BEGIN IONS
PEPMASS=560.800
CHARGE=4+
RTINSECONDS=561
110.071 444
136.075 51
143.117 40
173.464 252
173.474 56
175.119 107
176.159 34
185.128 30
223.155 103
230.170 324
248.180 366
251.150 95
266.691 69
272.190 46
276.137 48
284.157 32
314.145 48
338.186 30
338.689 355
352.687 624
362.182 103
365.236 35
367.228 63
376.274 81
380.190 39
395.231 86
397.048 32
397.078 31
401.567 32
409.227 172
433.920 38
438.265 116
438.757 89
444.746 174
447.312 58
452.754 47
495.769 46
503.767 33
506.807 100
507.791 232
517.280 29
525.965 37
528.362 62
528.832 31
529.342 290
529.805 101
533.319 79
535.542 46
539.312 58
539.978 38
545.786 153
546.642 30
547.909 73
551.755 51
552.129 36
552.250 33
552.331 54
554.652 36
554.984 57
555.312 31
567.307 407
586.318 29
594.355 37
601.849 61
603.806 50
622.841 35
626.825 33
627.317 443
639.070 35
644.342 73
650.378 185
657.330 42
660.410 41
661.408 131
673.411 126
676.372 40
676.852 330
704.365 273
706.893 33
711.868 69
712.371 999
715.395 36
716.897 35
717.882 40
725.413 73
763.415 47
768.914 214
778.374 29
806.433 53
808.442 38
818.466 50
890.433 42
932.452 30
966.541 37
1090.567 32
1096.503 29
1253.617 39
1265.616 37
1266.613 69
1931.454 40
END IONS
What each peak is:
175.119  y1
266.691  y2++
452.754  y5++
517.280  y6++
1090.567  y7
545.786  y7++
1253.617  y8
627.317  y8++
676.852  y9++
712.371  y10++
768.914  y11++
367.228  b1
438.265  b2
567.307  b3
284.157  b3++
704.365  b4
352.687  b4++
409.227  b5++
444.746  b6++
539.312  a3
676.372  a4
185.128  internal IA
223.155  internal HI-CO
251.150  internal HI
362.182  internal EHI-H2O
380.190  internal EHI
110.071  imm H
136.075  imm Y
230.170  tag ion
Matches:
- (tmt)-HAEHIAVYGEENEK(tmt)R 99%
Mods: a TMT 6/10/11-plex tag on the N-terminus and a TMT 6/10/11-plex tag on K14; Elemental formula: C92[13C]8H156N26[15N]2O30; Monoisotopic mass: 2239.1751 Da; Backbone bonds with an ion: 12 of 14; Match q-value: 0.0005; Source protein: Glutamine synthetase (CTHT_0003770, G0RZQ2); Location: 282-296; Protein's organism: Chaetomium thermophilum; Neutral mass: 2239.171 Da

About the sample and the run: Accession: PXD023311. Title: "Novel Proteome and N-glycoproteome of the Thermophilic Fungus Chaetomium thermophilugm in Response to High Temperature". The specimen is from Thermochaetoides thermophila. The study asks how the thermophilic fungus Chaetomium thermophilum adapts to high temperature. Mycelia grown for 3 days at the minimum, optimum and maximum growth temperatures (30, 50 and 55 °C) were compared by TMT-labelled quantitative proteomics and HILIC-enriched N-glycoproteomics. Sample details: strain: CGMCC 3.17990; material: mycelium; medium: CCM medium; time: 3 days growth; temperature: 30, 50 and 55 °C mixed in one TMT set; fraction: 16. Digestion of the proteins employed trypsin. The spectra come from Q Exactive Plus, and fragmentation was by HCD.